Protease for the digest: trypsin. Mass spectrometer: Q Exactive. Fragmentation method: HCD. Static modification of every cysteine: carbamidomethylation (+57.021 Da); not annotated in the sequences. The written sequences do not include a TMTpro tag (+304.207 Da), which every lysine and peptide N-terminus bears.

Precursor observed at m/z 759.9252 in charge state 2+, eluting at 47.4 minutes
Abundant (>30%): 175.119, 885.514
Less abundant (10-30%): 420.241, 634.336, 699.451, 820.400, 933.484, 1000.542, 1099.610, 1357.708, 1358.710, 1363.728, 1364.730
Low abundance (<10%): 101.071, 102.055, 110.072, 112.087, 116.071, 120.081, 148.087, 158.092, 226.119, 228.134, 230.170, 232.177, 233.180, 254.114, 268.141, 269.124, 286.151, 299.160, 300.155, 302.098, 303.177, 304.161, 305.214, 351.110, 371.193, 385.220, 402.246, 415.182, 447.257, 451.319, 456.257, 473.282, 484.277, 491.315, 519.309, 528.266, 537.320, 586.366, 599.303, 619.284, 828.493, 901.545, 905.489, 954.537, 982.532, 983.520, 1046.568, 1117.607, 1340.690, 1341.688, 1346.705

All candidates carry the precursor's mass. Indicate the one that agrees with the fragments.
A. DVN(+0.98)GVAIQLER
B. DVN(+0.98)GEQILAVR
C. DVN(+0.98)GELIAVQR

Selected: C, DVN(+0.98)GELIAVQR.

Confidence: 0.99
Peak assignments: immonium Q 101.071, immonium E 102.055, immonium R-NH3 112.087, y1-NH3 158.092, y1 175.119, internal VQ 228.134, y2-NH3 286.151, internal GEL 300.155, internal N(+0.98)GE 302.098, y2 303.177, tag ion 305.214, y3-NH3 385.220, y3 402.246, internal N(+0.98)GEL 415.182, b1 420.241, y4-NH3 456.257, y4 473.282, a2 491.315, b2 519.309, y5 586.366, b3 634.336, y6 699.451, b5 820.400, y7 828.493, y8 885.514, a6 905.489, b6 933.484, y9-H2O 982.532, y9-NH3 983.520, y9 1000.542, b7 1046.568, y10 1099.610, b8 1117.607